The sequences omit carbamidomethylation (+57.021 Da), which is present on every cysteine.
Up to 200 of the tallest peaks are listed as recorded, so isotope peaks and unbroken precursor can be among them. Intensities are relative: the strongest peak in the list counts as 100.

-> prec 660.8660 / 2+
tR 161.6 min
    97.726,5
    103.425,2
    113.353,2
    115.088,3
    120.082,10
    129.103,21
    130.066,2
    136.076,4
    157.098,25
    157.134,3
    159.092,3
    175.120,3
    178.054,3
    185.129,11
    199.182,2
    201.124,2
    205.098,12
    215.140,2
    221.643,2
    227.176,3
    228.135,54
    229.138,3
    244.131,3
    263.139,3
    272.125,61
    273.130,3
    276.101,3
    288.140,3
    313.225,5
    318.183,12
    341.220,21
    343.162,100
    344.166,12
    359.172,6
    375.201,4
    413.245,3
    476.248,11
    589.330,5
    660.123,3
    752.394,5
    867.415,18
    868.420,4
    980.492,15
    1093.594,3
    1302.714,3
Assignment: [+43.0058]-LALDLEIATYR
Confidence: medium
Close rivals: [+43.0058]-LALDIEIATYR, very low
The sequence fits with Ile and with Leu.
What each peak is for the first candidate:
m/z 129.10: a1
m/z 136.08: Imm-Y
m/z 157.10: b1
m/z 175.12: y1
m/z 228.14: b2
m/z 229.14: b2 isotope
m/z 313.23: a3
m/z 341.22: b3
m/z 752.39: y6
m/z 1093.59: y9

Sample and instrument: The sample analysed here came from Nematostella vectensis. Experimental condition: material: whole polyps (3 females pooled); strain: North Carolina population; treatment: control (20 °C, normal conditions). Digested with trypsin. The peptide ions were fragmented by HCD; the mass spectrometer was Q Exactive.